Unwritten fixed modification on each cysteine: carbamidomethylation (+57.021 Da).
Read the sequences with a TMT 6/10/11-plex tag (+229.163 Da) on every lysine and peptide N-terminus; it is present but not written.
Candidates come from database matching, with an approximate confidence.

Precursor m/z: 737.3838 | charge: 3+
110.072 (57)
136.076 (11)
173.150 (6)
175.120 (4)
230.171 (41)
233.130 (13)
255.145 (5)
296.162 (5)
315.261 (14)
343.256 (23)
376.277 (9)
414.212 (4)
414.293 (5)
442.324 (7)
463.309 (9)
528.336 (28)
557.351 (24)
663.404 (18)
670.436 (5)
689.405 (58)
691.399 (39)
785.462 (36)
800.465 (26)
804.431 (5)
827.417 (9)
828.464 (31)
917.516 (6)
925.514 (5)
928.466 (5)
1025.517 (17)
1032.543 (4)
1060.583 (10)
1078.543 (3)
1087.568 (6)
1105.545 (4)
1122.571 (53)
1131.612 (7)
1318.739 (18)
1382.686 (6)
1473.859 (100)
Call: IANYHPYPPTPWNASPR
P(correct): 99%
Theoretical neutral mass: 2209.1272 Da
Mass error: +1.1 ppm
Explained intensity: 56%
Bonds covered: 11 of 16
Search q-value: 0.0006
Source protein: Hydrogenase (PHG065, Q7WXQ3)
Residues: 515-531
Organism: Cupriavidus necator
Observed mass: 2209.130 Da
Residues whose order the peaks leave open: P11-P16
Labelled peaks: 110.072 -> Imm-H, 136.076 -> Imm-Y, 175.120 -> y1, 230.171 -> intact tag, 255.145 -> y2-NH3, 296.162 -> internal-PPT, 315.261 -> a1, 343.256 -> b1, 414.212 -> y7²⁺, 414.293 -> b2, 528.336 -> b3, 663.404 -> a4, 691.399 -> b4, 800.465 -> a5, 827.417 -> y7, 828.464 -> b5, 925.514 -> b6, 928.466 -> y8, 1025.517 -> y9, 1105.545 -> y10-NH3, 1122.571 -> y10, 1382.686 -> y12

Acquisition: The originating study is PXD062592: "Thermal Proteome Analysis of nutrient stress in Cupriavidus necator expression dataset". Derived from Cupriavidus necator H16. The sample: strain: H16; material: cells. Protease: trypsin. Spectra from Q Exactive. Fragment peaks have been charge-reduced to 1+ wherever their charge could be determined.